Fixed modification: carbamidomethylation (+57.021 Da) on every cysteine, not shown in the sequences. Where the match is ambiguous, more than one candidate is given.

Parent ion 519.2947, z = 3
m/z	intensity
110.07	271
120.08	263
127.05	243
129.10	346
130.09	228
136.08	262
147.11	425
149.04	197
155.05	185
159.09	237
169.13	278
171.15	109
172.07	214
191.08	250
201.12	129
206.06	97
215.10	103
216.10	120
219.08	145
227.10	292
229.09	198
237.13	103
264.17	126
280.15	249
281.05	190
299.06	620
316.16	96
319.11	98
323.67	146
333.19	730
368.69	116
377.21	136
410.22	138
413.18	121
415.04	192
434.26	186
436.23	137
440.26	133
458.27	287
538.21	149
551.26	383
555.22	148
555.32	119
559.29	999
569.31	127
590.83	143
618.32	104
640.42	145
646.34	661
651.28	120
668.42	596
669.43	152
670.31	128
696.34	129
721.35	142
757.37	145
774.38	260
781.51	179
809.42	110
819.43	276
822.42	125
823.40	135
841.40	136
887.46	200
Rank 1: RLTSPLLEPSSVEK (90%)
Mods: none | Molecular formula: C68H118N18O23 | Bonds covered: 4 of 13 | Protein match: Proteasome subunit alpha type (Esi_0071_0020, D7G614) | Measured neutral mass: 1554.862 Da | Order not fixed by the main ion series: R1-S4, P5-L6, L7-E8, P9-E13
Peak identities:
110.07	271	?
120.08	263	?
127.05	243	?
129.10	346	y1-H2O
130.09	228	y1-NH3
136.08	262	?
147.11	425	y1
149.04	197	?
155.05	185	?
159.09	237	?
169.13	278	?
171.15	109	?
172.07	214	?
191.08	250	?
201.12	129	?
206.06	97	?
215.10	103	?
216.10	120	?
219.08	145	?
227.10	292	?
229.09	198	?
237.13	103	?
264.17	126	?
280.15	249	?
281.05	190	?
299.06	620	?
316.16	96	?
319.11	98	?
323.67	146	y6^2+
333.19	730	?
368.69	116	?
377.21	136	?
410.22	138	?
413.18	121	?
415.04	192	?
434.26	186	?
436.23	137	y8-NH3^2+
440.26	133	b4-H2O
458.27	287	b4
538.21	149	?
551.26	383	?
555.22	148	?
555.32	119	?
559.29	999	?
569.31	127	?
590.83	143	?
618.32	104	?
640.42	145	?
646.34	661	y6
651.28	120	?
668.42	596	b6
669.43	152	?
670.31	128	?
696.34	129	?
721.35	142	?
757.37	145	y7-H2O
774.38	260	?
781.51	179	?
809.42	110	?
819.43	276	?
822.42	125	?
823.40	135	?
841.40	136	?
887.46	200	?
Probable second peptide in the scan: GNM(ox)VHILSQPEWK (3+, m/z 518.93): 172.07 b2; 319.11 b3; 333.19 y2; 559.29 y4; 774.38 y6; 887.46 y7

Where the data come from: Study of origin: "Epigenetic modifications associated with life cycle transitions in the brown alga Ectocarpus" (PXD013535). Species of origin: Ectocarpus siliculosus. The sample: strain: Ec32; material: histones from isolated nuclei; extract: acid-extracted histones, SDS-PAGE gel band, protease digest. The proteins had been digested by trypsin. MS/MS on Q Exactive HF-X, fragmentation by HCD.